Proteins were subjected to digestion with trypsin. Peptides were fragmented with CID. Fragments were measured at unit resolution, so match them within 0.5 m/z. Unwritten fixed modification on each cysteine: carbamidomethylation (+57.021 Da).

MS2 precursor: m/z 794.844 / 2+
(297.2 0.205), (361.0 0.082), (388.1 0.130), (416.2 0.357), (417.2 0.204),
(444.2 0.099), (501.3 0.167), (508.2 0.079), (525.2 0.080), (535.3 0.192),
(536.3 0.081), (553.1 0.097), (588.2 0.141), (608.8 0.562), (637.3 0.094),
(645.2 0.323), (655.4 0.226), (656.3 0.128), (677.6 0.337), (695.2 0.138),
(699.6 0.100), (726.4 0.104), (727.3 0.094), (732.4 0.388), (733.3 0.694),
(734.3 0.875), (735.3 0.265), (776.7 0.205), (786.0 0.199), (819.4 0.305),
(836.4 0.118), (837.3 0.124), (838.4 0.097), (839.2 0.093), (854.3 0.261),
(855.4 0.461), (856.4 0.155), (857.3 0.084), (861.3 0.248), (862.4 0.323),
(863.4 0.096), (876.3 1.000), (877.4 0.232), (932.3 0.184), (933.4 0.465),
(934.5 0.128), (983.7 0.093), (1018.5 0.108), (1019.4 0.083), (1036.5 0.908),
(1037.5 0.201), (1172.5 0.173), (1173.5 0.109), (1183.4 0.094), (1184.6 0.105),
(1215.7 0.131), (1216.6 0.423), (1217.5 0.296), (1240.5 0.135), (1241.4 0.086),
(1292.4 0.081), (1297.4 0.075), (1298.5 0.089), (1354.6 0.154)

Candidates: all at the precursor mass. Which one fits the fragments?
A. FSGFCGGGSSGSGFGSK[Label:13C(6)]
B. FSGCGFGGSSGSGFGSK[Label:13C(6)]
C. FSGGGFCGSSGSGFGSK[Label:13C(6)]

Candidate C, FSGGGFCGSSGSGFGSK[Label:13C(6)]. The b and y ion matches total 15 for A, 15 for B and 17 for C.

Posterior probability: 0.99
Fragment ions: y3 +GSK[Label:13C(6)] at 297.2; y4 +F at 444.2; y5 +G at 501.3; y6 +S at 588.2; y7 +G at 645.2; y8 +S at 732.4; y9 +S at 819.4; y10 +G at 876.3; y11 +C at 1036.5; y12 +F at 1183.4; y13 +G at 1240.5; y14 +G at 1297.4; y15 +G at 1354.6; y15^2 at 677.6; b6 at 553.1; b14 at 1292.4; y11-18 at 1018.5; b5-18 at 388.1; b6-18 at 535.3; b7-18 at 695.2; a6 at 525.2; precursor-18^2 at 786.0; b6-18 M+1 at 536.3; y10 M+1 at 877.4; y11 M+1 at 1037.5; y13 M+1 at 1241.4